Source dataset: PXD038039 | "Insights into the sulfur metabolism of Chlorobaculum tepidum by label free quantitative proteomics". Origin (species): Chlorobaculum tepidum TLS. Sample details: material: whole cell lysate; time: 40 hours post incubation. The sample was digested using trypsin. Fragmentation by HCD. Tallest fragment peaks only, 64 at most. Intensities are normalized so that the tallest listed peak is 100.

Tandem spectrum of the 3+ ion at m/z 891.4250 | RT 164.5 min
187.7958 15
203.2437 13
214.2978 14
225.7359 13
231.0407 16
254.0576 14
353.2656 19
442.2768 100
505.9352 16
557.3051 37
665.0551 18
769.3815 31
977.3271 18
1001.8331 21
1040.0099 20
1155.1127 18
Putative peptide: GSGSSFAPFSPLEHLEM[Oxidation]LPDDPVAR, uncertain
What each peak is:
442.2768: y4
557.3051: y5
769.3815: y7
1040.0099: y18^2+